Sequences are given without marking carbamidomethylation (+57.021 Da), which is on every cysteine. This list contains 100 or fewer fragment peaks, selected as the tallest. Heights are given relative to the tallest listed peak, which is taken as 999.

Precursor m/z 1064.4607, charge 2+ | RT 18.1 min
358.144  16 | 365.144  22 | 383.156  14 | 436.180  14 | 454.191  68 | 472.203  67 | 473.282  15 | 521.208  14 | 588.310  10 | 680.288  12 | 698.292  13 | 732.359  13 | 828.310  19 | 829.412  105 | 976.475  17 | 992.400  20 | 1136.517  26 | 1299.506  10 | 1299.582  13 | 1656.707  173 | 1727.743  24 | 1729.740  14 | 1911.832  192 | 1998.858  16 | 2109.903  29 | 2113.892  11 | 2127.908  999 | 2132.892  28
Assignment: ESPSAPEMYCFPGSDAINR [confident, 99%]
Elemental formula: C90H134N24O32S2; Precursor mass error: +1.5 ppm; Cleavages seen: 12 of 18; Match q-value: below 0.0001; Taxon: Akkermansia muciniphila; Neutral mass: 2126.907 Da
Annotation:
int(PEM) 358.144
b_4-H2O 383.156
b_5-H2O 454.191
b_5 472.203
y_4 473.282
int(PEMY) 521.208
y_5 588.310
b_7-H2O 680.288
b_7 698.292
y_7 732.359
y_8 829.412
y_9 976.475
b_9 992.400
y_10 1136.517
b_11 1299.506
y_11 1299.582
y_14 1656.707
y_15 1727.743
y_17 1911.832
y_18 1998.858
precursor 2127.908

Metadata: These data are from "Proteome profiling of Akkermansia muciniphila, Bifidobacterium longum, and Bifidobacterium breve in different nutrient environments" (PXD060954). Source organism: Akkermansia muciniphila ATCC BAA-835. The sample: strain: ATCC BAA-835; treatment: monoculture; medium: BHI base medium; material: cell pellet; time: 24 h. Digestion: trypsin. The measurements were made on timsTOF Pro.